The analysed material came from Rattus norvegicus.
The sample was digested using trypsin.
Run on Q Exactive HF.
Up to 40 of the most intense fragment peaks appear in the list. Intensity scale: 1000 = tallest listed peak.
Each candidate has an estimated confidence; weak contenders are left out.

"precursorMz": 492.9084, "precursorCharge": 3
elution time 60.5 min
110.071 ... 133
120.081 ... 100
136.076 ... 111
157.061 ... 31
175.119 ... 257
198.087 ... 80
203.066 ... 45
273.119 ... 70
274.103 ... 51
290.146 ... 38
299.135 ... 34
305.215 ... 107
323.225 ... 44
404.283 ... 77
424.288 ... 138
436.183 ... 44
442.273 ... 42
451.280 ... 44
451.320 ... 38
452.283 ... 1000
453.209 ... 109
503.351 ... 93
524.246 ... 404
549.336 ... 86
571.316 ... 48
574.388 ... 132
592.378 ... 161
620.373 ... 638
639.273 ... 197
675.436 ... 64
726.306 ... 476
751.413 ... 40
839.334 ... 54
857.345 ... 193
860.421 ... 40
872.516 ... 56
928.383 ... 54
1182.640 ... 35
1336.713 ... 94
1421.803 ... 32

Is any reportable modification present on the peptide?
Yes; a TMTpro tag on the N-terminus.

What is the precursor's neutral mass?
Applying (m/z − 1.00728) × 3 yields 1475.703 Da.

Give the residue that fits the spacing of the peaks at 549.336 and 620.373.
The observed gap, 71.037, agrees with the residue mass of alanine (A), 71.037.

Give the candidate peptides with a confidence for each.
1. [+304.2071]-FPAMSDAYDR, probability 0.99

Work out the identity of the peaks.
{"b1": 452.283, "b3": 620.373, "y6": 726.306, "y4": 524.246, "y1": 175.119, "y5": 639.273, "y7": 857.345, "a3": 592.378, "a1": 424.288, "imm(Y)": 136.076, "y3": 453.209, "intact tag": 305.215, "imm(F)": 120.081, "b2": 549.336, "y2-NH3": 273.119, "y7-H2O": 839.334, "y8": 928.383, "int(SDA)": 274.103, "int(SD)": 203.066, "y3-NH3": 436.183, "b4": 751.413, "y2": 290.146}

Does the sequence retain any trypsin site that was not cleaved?
The peptide contains none.

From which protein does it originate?
Purine nucleoside phosphorylase (Pnp, P85973), residues 159 to 168.